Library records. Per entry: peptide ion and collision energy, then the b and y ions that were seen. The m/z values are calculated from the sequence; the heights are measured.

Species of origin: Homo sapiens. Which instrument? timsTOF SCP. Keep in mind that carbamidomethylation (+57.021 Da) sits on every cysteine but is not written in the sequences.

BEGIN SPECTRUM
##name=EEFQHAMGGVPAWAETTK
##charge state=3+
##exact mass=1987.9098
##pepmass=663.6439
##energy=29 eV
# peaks
349.208 ... 152 <y3+>
452.232 ... 999 <y8++>
465.692 ... 184 <b8++>
478.251 ... 333 <y4+>
494.203 ... 602 <b9++>
501.766 ... 419 <y9++>
534.219 ... 222 <b4+>
543.737 ... 228 <b10++>
549.288 ... 168 <y5+>
627.782 ... 323 <b12++>
671.278 ... 209 <b5+>
735.367 ... 250 <y6+>
742.315 ... 377 <b6+>
806.404 ... 247 <y7+>
865.920 ... 200 <y16++>
873.356 ... 263 <b7+>
903.457 ... 495 <y8+>
930.377 ... 276 <b8+>
987.399 ... 162 <b9+>
1086.467 ... 206 <b10+>
END SPECTRUM

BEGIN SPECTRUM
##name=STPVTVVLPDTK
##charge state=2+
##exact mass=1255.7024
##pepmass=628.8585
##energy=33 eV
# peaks
248.160 ... 535 <y2+>
286.140 ... 999 <b3+>
363.187 ... 270 <y3+>
385.208 ... 456 <b4+>
460.240 ... 982 <y4+>
573.324 ... 431 <y5+>
585.324 ... 270 <b6+>
672.393 ... 365 <y6+>
684.393 ... 390 <b7+>
771.461 ... 406 <y7+>
797.477 ... 236 <b8+>
872.509 ... 369 <y8+>
894.529 ... 249 <b9+>
971.577 ... 369 <y9+>
1068.630 ... 253 <y10+>
END SPECTRUM

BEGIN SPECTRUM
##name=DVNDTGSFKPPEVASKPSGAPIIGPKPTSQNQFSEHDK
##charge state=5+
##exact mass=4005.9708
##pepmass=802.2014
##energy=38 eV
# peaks
329.146 ... 472 <b3+>
399.199 ... 733 <y3+>
528.241 ... 527 <y4+>
531.249 ... 566 <b10++>
615.273 ... 994 <y5+>
689.274 ... 233 <b7+>
709.321 ... 971 <y12++>
762.342 ... 616 <y6+>
773.368 ... 999 <y13++>
821.895 ... 344 <y14++>
850.405 ... 577 <y15++>
890.400 ... 261 <y7+>
906.947 ... 194 <y16++>
1041.510 ... 416 <b21++>
1047.534 ... 311 <y19++>
1168.088 ... 372 <y22++>
1183.105 ... 366 <b24++>
1219.534 ... 311 <y10+>
END SPECTRUM

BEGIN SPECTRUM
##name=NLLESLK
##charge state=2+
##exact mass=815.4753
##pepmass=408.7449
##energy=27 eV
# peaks
341.218 ... 100 <b3+>
347.229 ... 447 <y3+>
476.271 ... 999 <y4+>
589.356 ... 742 <y5+>
702.440 ... 312 <y6+>
END SPECTRUM

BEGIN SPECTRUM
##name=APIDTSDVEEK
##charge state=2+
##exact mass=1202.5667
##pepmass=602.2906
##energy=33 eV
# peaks
397.208 ... 999 <b4+>
405.198 ... 949 <y3+>
504.266 ... 639 <y4+>
619.293 ... 589 <y5+>
706.325 ... 749 <y6+>
807.373 ... 470 <y7+>
922.400 ... 450 <y8+>
1035.484 ... 689 <y9+>
1057.468 ... 509 <b10+>
1132.537 ... 939 <y10+>
END SPECTRUM

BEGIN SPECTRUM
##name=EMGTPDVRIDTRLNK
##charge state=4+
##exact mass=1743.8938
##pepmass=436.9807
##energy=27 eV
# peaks
316.198 ... 920 <y5++>
374.240 ... 547 <y3+>
557.838 ... 593 <y9++>
615.352 ... 892 <y10++>
631.389 ... 288 <y5+>
663.878 ... 999 <y11++>
END SPECTRUM